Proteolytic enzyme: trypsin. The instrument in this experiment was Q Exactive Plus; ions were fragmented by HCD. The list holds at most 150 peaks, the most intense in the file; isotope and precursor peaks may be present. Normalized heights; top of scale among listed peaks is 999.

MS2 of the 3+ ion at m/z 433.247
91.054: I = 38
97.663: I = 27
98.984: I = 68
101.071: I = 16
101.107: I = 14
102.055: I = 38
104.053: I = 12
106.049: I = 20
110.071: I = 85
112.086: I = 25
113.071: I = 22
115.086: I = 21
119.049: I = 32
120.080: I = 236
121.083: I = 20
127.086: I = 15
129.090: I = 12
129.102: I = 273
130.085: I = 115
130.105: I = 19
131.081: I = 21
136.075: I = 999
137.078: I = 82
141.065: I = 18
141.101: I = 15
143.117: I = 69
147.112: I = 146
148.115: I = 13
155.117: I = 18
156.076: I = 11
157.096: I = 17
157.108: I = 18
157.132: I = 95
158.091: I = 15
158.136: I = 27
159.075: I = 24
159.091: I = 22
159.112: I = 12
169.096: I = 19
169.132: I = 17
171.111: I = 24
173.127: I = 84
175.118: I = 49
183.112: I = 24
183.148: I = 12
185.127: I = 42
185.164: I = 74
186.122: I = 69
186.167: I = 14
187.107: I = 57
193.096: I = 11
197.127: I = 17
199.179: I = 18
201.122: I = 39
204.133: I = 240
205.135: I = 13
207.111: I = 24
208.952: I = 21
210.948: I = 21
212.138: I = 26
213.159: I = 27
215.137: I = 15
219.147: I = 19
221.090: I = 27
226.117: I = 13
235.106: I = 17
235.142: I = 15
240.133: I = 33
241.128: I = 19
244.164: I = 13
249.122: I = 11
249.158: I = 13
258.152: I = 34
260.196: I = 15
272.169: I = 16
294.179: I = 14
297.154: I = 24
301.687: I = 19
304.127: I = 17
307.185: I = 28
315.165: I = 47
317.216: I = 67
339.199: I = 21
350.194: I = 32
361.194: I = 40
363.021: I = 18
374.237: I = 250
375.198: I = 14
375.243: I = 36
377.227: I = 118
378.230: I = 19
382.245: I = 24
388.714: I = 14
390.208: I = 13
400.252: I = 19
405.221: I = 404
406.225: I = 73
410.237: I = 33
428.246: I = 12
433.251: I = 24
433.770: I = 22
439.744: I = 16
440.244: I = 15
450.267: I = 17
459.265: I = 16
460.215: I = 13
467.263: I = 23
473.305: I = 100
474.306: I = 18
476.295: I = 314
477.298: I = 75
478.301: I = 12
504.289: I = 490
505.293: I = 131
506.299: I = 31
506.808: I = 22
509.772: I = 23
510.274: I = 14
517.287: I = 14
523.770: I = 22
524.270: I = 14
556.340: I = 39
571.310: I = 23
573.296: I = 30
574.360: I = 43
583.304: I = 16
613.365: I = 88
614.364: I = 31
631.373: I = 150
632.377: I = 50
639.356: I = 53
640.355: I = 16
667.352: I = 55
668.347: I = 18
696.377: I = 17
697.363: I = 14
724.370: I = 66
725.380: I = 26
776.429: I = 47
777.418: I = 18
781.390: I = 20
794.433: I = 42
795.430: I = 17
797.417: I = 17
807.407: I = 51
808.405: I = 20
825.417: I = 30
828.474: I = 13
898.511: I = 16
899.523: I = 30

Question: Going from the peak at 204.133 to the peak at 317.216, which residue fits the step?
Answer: They sit 113.083 apart, and that matches leucine or isoleucine (L/I) (residue mass 113.084).

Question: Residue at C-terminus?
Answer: It is lysine (K).

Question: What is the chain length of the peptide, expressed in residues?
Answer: Its length is 12 residues.

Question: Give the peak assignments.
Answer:
147.112 → y1 +K
204.133 → y2 +G
317.216 → y3 +I
159.112 → y3 2+
374.237 → y4 +G
473.305 → y5 +V
631.373 → y7 +GT
794.433 → y8 +Y
571.310 → y11 2+ +TFV
258.152 → b2 +RT
405.221 → b3 +F
504.289 → b4 +V
667.352 → b5 +Y
724.370 → b6 +G
825.417 → b7 +T
129.102 → y1-H2O
130.085 → y1-NH3
186.122 → y2-H2O
187.107 → y2-NH3
556.340 → y6-H2O
613.365 → y7-H2O
307.185 → y7-H2O 2+
776.429 → y8-H2O
388.714 → y8-H2O 2+
241.128 → b2-NH3
807.407 → b7-H2O
377.227 → a3
476.295 → a4
639.356 → a5
696.377 → a6
131.081 → internal GT-CO
141.065 → internal GT-H2O
143.117 → internal GI-CO
157.096 → internal VG
159.075 → internal GT
171.111 → internal GI
173.127 → internal TV-CO
183.112 → internal TV-H2O
193.096 → internal YG-CO
201.122 → internal TV
221.090 → internal YG
249.122 → internal TF
315.165 → internal GTVG
101.107 → K immonium
112.086 → R-NH3 immonium
120.080 → F immonium
136.075 → Y immonium
121.083 → F immonium 13C
130.105 → y1-H2O 13C
137.078 → Y immonium 13C
148.115 → y1 13C
205.135 → y2 13C
375.243 → y4 13C
378.230 → a3 13C
406.225 → b3 13C
474.306 → y5 13C
477.298 → a4 13C
478.301 → a4 13C2
505.293 → b4 13C
506.299 → b4 13C2
614.364 → y7-H2O 13C
632.377 → y7 13C
640.355 → a5 13C
795.430 → y8 13C
808.405 → b7-H2O 13C

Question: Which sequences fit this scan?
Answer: RTFVYGTVGIGK
Chance of being right: 99%

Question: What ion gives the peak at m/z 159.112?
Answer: m/z 159.112 represents y3 2+, namely the last 3 residues (IGK), charge 2+.

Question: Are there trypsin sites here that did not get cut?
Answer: Uncut after R1; total 1.

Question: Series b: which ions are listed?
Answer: b2, b3, b4, b5, b6 and b7.